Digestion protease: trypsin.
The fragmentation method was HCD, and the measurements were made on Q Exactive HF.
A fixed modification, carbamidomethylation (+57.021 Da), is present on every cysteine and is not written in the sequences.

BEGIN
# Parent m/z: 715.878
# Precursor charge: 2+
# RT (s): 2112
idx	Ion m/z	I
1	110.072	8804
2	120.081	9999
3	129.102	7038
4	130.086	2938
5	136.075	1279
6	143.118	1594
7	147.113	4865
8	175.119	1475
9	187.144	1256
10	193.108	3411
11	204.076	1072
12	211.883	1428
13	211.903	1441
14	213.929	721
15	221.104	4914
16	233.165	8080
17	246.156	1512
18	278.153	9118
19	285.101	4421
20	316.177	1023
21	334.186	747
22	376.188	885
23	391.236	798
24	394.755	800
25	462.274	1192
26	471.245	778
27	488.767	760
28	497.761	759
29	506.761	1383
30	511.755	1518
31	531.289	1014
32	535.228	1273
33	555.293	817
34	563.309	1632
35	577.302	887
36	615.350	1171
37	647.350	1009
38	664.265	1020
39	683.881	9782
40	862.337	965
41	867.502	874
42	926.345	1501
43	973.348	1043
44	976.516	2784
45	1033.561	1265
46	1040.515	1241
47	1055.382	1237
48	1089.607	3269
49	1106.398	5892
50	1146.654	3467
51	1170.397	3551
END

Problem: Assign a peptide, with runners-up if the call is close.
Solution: HM[+15.9949]INKDTLAIMK
Match confidence: very high
Close rivals: none

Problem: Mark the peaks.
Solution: 110.072 = imm(H); 129.102 = y1-H2O; 130.086 = y1-NH3; 147.113 = y1; 221.104 = b2-CH4SO; 278.153 = y2; 285.101 = b2; 334.186 = b3-CH4SO; 391.236 = y3; 462.274 = y4; 511.755 = b9-H2O++; 577.302 = b10++; 615.350 = y11-CH4SO++; 647.350 = y11++; 683.881 = precursor-CH4SO++; 976.516 = b9-CH4SO; 1033.561 = y9; 1040.515 = b9; 1089.607 = b10-CH4SO; 1146.654 = y10

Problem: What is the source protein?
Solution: D-2-hydroxyacid dehydrogenase (NAD(+)) (ldhA, Q5U922), residues 216 to 227; number of other genes with the same peptide: 1.

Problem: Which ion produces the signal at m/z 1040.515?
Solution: That peak, m/z 1040.515, is b9: the first 9 residues (HMINKDTLA), charge 1+.